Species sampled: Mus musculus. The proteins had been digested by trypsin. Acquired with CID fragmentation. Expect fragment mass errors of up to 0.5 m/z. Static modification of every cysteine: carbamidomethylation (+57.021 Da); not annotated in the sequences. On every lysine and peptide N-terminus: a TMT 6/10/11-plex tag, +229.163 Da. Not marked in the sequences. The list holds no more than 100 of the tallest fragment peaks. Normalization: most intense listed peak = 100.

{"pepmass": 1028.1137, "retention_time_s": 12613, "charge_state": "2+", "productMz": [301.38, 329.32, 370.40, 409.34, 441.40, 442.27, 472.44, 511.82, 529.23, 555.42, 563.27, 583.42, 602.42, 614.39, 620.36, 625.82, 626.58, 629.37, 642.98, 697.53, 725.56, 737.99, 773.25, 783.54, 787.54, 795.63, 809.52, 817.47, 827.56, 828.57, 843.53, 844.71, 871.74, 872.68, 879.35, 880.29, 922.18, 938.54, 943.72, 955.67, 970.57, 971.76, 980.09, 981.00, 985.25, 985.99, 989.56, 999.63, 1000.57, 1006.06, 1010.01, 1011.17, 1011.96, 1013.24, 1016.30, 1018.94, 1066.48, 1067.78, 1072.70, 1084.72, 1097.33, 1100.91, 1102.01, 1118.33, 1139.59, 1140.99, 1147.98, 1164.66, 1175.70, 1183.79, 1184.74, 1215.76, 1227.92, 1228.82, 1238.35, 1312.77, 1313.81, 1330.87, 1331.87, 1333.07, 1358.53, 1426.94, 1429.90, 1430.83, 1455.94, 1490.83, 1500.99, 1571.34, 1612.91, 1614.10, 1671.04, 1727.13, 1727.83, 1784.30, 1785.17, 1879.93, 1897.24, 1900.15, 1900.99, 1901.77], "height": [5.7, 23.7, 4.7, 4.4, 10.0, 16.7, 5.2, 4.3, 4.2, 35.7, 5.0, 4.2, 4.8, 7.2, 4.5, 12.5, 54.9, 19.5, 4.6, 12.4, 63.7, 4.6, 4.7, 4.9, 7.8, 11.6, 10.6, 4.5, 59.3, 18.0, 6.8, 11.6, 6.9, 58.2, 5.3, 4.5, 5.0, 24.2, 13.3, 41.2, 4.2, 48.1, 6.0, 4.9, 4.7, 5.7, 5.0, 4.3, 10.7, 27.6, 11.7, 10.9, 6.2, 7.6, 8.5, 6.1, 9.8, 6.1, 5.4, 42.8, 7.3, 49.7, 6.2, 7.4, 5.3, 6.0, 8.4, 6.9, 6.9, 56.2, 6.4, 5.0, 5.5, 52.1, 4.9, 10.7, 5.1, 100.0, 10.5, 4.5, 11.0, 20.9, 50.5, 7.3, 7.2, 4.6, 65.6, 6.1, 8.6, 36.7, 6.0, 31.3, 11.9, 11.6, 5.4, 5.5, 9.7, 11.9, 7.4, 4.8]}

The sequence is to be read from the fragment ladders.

Precursor (2+) at m/z 1028.1137: neutral mass 2054.213 Da.

Start at 19.018 (water plus a proton) and follow the y series from the C-terminus:
y? 629.37: +610.35 = a stretch of undetermined residues
y? 827.56: +198.19 = a gap that could be P + T, or V + V
y? 955.67: +128.11 = Q
y? 1084.72: +129.05 = E
y? 1183.79: +99.07 = V
y? 1330.87: +147.08 = F
y? 1429.90: +99.03 = V
y? 1500.99: +71.09 = A
y? 1614.10: +113.11 = L/I
y? 1727.13: +113.03 = L/I
What remains between the final y ion and the whole peptide (MH+)? 328.09 = V with the terminal +229.16

The b ladder begins at 1.007 (a proton) and is read from the N-terminus:
b1 329.32: +328.31 = V with the terminal +229.16
b2 442.27: +112.95 = L/I
b3 555.42: +113.15 = L/I
b4 626.58: +71.16 = A
b5 725.56: +98.98 = V
b6 872.68: +147.12 = F
b7 971.76: +99.08 = V
b8 1100.91: +129.15 = E
b9 1228.82: +127.91 = Q
b11 1426.94: +198.12 = a gap that could be P + T, or V + V
b13 1671.04: +244.10 = a gap that could be D + E, or F + P, or L/I + M, or M(+15.99) + P
b14 1784.30: +113.26 = L/I
Subtract the last b ion from the whole peptide (MH+, less water): 252.91 = a gap that could be P + R

These steps get as far as VLLAVFVEQ(198.12 Da)(244.10 Da)L(252.91 Da), leaving the gaps open. Each L may be isoleucine.

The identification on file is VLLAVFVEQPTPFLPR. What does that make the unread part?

198.12: PT, 198.100 by calculation
244.10: PF, 244.121 by calculation
252.91: PR, 253.154 by calculation
Calculated mass 2054.213 Da; observed 2054.213 Da.

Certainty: 99%
Annotation:
| m/z | ion |
|---|---|
| 629.37 | y(5) |
| 827.56 | y(7) |
| 955.67 | y(8) |
| 1084.72 | y(9) |
| 1183.79 | y(10) |
| 1330.87 | y(11) |
| 1429.90 | y(12) |
| 1500.99 | y(13) |
| 1614.10 | y(14) |
| 1727.13 | y(15) |
| 329.32 | b(1) |
| 442.27 | b(2) |
| 555.42 | b(3) |
| 626.58 | b(4) |
| 725.56 | b(5) |
| 872.68 | b(6) |
| 971.76 | b(7) |
| 1100.91 | b(8) |
| 1228.82 | b(9) |
| 1426.94 | b(11) |
| 1671.04 | b(13) |
| 1784.30 | b(14) |
| 809.52 | y(7)-H2O |
| 938.54 | y(8)-NH3 |
| 1312.77 | y(11)-H2O |
| 301.38 | a(1) |
| 697.53 | a(5) |
| 844.71 | a(6) |
| 943.72 | a(7) |
| 828.57 | y(7) isotope |
| 1102.01 | b(8) isotope |
| 1184.74 | y(10) isotope |
| 1331.87 | y(11) isotope |
| 1430.83 | y(12) isotope |
| 1785.17 | b(14) isotope |